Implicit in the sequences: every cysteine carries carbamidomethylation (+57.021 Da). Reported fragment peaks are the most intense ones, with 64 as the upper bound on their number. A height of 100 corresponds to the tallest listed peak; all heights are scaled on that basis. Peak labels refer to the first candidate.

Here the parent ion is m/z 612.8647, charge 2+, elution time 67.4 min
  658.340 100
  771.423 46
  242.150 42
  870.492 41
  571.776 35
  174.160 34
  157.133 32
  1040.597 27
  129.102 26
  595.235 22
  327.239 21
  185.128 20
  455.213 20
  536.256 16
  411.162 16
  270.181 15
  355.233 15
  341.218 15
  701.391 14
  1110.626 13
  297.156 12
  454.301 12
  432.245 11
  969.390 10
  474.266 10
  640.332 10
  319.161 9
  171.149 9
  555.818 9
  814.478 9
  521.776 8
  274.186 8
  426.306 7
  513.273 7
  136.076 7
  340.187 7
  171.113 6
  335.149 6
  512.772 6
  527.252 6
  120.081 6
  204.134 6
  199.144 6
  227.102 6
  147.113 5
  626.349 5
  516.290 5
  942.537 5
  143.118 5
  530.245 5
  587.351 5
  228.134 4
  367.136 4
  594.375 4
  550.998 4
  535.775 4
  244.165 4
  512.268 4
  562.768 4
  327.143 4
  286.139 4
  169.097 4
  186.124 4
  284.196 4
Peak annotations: 147.113 y1; 204.134 y2; 319.161 y3; 432.245 y4; 658.340 y6; 771.423 y7; 870.492 y8; 1040.597 y10; 185.128 b2; 242.150 b3; 355.233 b4; 454.301 b5; 129.102 y1-H2O; 186.124 y2-H2O; 640.332 y6-H2O; 157.133 a2; 327.239 a4; 426.306 a5; 143.118 internal-LG-CO; 171.113 internal-LG; 227.102 internal-PE; 270.181 internal-GLV; 284.196 internal-LGL; 286.139 internal-LN[Deamidated]G; 340.187 internal-IPE; 455.213 internal-PELN[Deamidated]
Assignment: ALGLVIPELN[Deamidated]GK - very likely
PTMs: deamidation on N10 | Elemental formula: C56H97N13O17 | Matched intensity: 59% | Bond coverage: 9 of 11 | From protein: Glyceraldehyde-3-phosphate dehydrogenase (gap, A0A241RMA5) | Location: 221-232 | Order taken from the database: A1-L2, P7-E8

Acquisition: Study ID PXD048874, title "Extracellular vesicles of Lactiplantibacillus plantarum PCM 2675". Proteins carried in extracellular vesicles of the probiotic Lactiplantibacillus plantarum PCM 2675 were identified by shotgun proteomics. Vesicles were isolated from cells grown on MRS agar, and two biological replicates were analysed; there is no comparison group in this dataset. Conditions of this sample: organism: Lactiplantibacillus plantarum; strain: PCM 2675; material: extracellular vesicles; medium: MRS agar. Proteolysis was carried out with trypsin. Mass spectrometer: Q Exactive HF.